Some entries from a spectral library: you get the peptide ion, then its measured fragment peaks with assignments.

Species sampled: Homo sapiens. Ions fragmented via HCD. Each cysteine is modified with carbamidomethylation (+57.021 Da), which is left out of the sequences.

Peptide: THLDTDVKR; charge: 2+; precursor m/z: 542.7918
110.072  1640 "immonium H"
120.081  483
122.072  683
129.103  1833
138.067  284
147.113  310
150.067  495
157.109  158 "y1-H2O"
158.093  160 "y1-NH3"
166.062  740
167.094  1764
175.120  3413 "y1"
178.062  612
193.109  420
195.089  4350
195.114  407
201.124  419
204.078  594
204.135  533
211.120  541 "a2"
221.104  1073 "b2-H2O"
222.088  1637
223.156  612 "HL-CO internal"
239.115  9203 "b2"
249.124  304
251.151  837 "HL internal"
254.162  881
282.174  356
288.183  292
290.162  352
309.157  406
315.041  434
334.190  554 "b3-H2O"
335.175  389
352.199  2106 "b3"
385.257  301 "y3-NH3"
394.698  286
402.284  3823 "y3"
463.225  377
467.226  449 "b4"
492.270  1565 "y8(2+)"
498.240  564
503.262  160
510.785  309
514.284  335
516.272  632
517.311  312 "y4"
525.280  300
533.787  317 "p-H2O(2+)"
534.287  317 "p-H2O(2+) iso1"
592.271  669
601.335  275 "y5-NH3"
618.360  4777 "y5"
659.350  163
683.302  431 "b6"
715.367  346
716.361  574 "y6-NH3"
733.387  5336 "y6"
742.387  280
767.409  640
788.393  1033
828.460  460 "y7-H2O"
829.454  600
846.471  9999 "y7"
Confidence in the match: very strong

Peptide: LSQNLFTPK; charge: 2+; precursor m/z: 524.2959
101.072  3408 "immonium Q"
105.067  1122
110.072  770
120.081  2118 "immonium F"
125.107  485
128.107  292
129.103  2391 "y1-H2O"
130.087  880 "y1-NH3"
136.076  2167
143.118  714
147.113  2976 "y1"
155.118  995
171.113  288
173.129  4309 "a2"
175.120  598
181.061  851
183.114  799 "b2-H2O"
198.089  613 "SQ-H2O internal"
200.104  904
200.141  798 "NL-CO internal"
201.124  2159 "b2"
216.098  1959 "SQ internal"
222.658  726
225.099  329
226.082  685
226.156  1326 "y2-H2O"
228.135  1282 "NL internal"
243.109  732 "QN internal"
244.166  9999 "y2"
249.124  842 "FT internal"
249.161  2344
277.155  1161
294.146  469
295.104  295
301.188  887 "a3"
311.172  911 "b3-H2O"
330.141  1219 "SQN internal"
339.167  1023
340.126  300
345.215  5019 "y3"
356.193  593 "QNL internal"
375.204  1095 "NLF internal"
415.232  1617 "y7-H2O(2+)"
425.214  595 "b4-H2O"
426.199  284 "b4-NH3"
441.218  629
443.226  1344 "b4"
458.240  607
474.272  1467 "y4-H2O"
476.253  713 "NLFT internal"
492.284  1861 "y4"
569.278  280
587.281  612
605.367  1211 "y5"
656.371  592
702.385  298 "y6-NH3"
719.411  3147 "y6"
829.456  322 "y7-H2O"
830.443  1313 "y7-NH3"
847.468  1582 "y7"
899.462  267
916.485  762 "y8-H2O"
917.479  862 "y8-NH3"
934.501  4072 "y8"
Confidence in the match: very strong

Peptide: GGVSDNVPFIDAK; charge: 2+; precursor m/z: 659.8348
110.072  362
118.165  174
129.103  1169 "y1-H2O"
130.087  205 "y1-NH3"
147.113  530 "y1"
154.528  237
169.098  491 "VS-H2O internal"
175.704  192
186.124  427 "a3"
187.108  257 "VS internal"
214.119  611 "b3"
217.134  606 "PF-CO internal"
218.150  2053 "y2"
245.128  1071 "PF internal"
249.096  272
259.877  267
275.840  251
297.154  287
301.151  330 "b4"
315.038  394
317.109  1027 "SDN internal"
333.175  2553 "y3"
358.212  308 "PFI internal"
388.182  473 "a5"
409.156  314
416.177  527 "b5"
417.912  367
430.914  1322
431.192  548
446.263  450 "y4"
468.182  316
473.240  2678 "PFID internal"
485.202  1001
495.182  1112
513.197  666 "b6-NH3"
516.275  301
544.275  507 "y10-H2O(2+)"
557.297  1197
557.795  2025
567.249  368
593.327  494 "y5"
605.820  320
612.267  536 "b7-NH3"
614.334  571
635.403  425
636.404  439
672.362  531 "y6-H2O"
690.383  9999 "y6"
774.377  339
789.461  636 "y7"
812.375  322
903.489  539 "y8"
1018.529  523 "y9"
1105.546  1647 "y10"
1106.564  1044
Confidence in the match: very strong

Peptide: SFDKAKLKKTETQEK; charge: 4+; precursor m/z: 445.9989
101.071  626 "immonium Q"
102.055  1337 "immonium E"
110.071  3054
120.080  3576 "immonium F"
129.102  9999 "y1-H2O"
130.049  560
130.086  1465 "y1-NH3"
136.075  2602
137.116  4799
141.102  385
143.117  713
145.060  438
145.097  409
147.076  1106
147.112  1316 "y1"
149.044  718
156.076  2001
162.090  673
167.055  987
171.075  468
173.127  540
175.118  856
181.138  636
189.086  1466
200.139  401
207.112  7695 "a2"
215.138  878
217.081  765
226.118  906
227.113  521
235.107  712 "b2"
244.128  553 "y4-H2O(2+)"
342.015  599
359.026  3108
360.027  6323
361.025  2485
369.211  428
424.743  447
430.090  847
440.575  787
441.743  742 "p-NH3(4+)"
441.997  455 "p-NH3(4+) iso1"
472.280  739
477.953  966 "y12(3+)"
496.275  380 "y8(2+)"
505.258  681 "y4"
510.296  780
510.953  438
516.298  2002 "y13(3+)"
516.631  2317 "y13(3+) iso1"
537.992  399
547.812  1092
553.311  467
559.644  380
560.310  446
565.319  1182 "y14(3+)"
565.653  1632 "y14(3+) iso1"
612.335  1030
616.861  585 "y10(2+)"
634.303  435 "y5"
652.383  1081 "y11(2+)"
674.354  1686
735.346  1212 "y6"
863.442  419 "y7"
Confidence in the match: very strong

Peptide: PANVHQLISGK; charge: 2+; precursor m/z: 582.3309
110.072  1810 "immonium H"
129.103  4531 "y1-H2O"
130.086  2008 "y1-NH3"
141.102  5004 "a2"
147.113  3015 "y1"
155.093  375
169.097  5078 "b2"
186.088  1051 "AN internal"
186.124  2883 "y2-H2O"
187.108  430 "y2-NH3"
204.135  3051 "y2"
237.135  431 "VH internal"
249.097  372
266.125  2632 "HQ internal"
273.156  968 "y3-H2O"
283.140  9081 "b3"
291.166  9999 "y3"
315.040  835
324.167  1744 "b6(2+)"
337.187  412
351.175  386 "NVH internal"
354.214  3989 "a4"
361.198  1711
365.188  1050
366.711  1250
379.209  1575 "HQL internal"
382.208  1985 "b4"
391.729  2473 "y7(2+)"
404.251  2859 "y4"
478.278  457 "VHQL internal"
479.236  892 "NVHQ internal"
490.275  424
491.273  1307 "a5"
492.295  2413 "HQLI internal"
498.284  2125 "y9(2+)"
517.336  2851 "y5"
519.268  2805 "b5"
525.293  382 "y10-NH3(2+)"
533.803  1963 "y10(2+)"
536.293  486
539.288  428
550.273  457
573.821  1072 "p-NH3(2+)"
592.323  1117
619.335  405 "a6"
627.385  1110 "y6-H2O"
628.369  2279 "y6-NH3"
630.299  964 "b6-NH3"
645.394  2871 "y6"
647.321  1793 "b6"
663.356  398
705.407  885
732.418  482 "a7"
743.387  1278 "b7-NH3"
760.411  3332 "b7"
764.441  1092 "y7-H2O"
782.452  9545 "y7"
873.495  1705 "b8"
881.529  1627 "y8"
960.528  496 "b9"
978.544  415 "y9-NH3"
995.565  3127 "y9"
1066.603  1433 "y10"
1077.566  978
Confidence in the match: very strong

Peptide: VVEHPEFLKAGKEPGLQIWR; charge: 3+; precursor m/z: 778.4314
110.071  3622 "immonium H"
129.102  2638
134.993  350
164.118  351
171.149  2370 "a2"
175.119  893 "y1"
186.124  516 "GK internal"
199.144  1503 "b2"
221.103  824
227.102  712 "PE internal"
235.119  364 "HP internal"
239.114  549 "EH-CO internal"
249.098  900 "EH-H2O internal"
267.108  2291 "EH internal"
291.182  333
328.187  339 "b3"
361.198  432 "y2"
366.177  483 "VEH internal"
374.170  983 "PEF internal"
386.204  381 "AGKE internal"
394.171  730
435.252  1404 "y7(2+)"
437.250  2408 "a4"
459.259  323
465.245  3537 "b4"
474.283  338 "y3"
487.255  451 "PEFL internal"
560.299  392
569.307  398
602.340  604 "y4"
615.348  554 "PEFLK internal"
624.016  421
627.851  474 "y11(2+)"
663.702  423
668.375  1709 "b12(2+)"
669.373  1846 "y17(3+)"
686.388  553 "PEFLKA internal"
691.899  379 "y12(2+)"
692.408  387
706.386  357
712.385  756 "y18(3+)"
712.719  1089 "y18(3+) iso1"
723.889  1368 "b13-H2O(2+)"
732.895  2193 "b13(2+)"
745.407  673 "y19(3+)"
772.441  1088 "y6"
772.760  635 "p-NH3(3+)"
821.974  448 "y14(2+)"
838.409  609 "b7"
869.499  9999 "y7"
886.494  388 "y15(2+)"
935.023  7248 "y16(2+)"
951.494  1026 "b8"
982.537  924
995.052  341
998.542  2904 "y8"
1003.553  848 "y17(2+)"
1059.076  317 "y18-H2O(2+)"
1068.074  1427 "y18(2+)"
1079.590  494 "b9"
1126.640  407 "y9"
1183.658  1635 "y10"
1254.695  1632 "y11"
1382.785  472 "y12"
Confidence in the match: very strong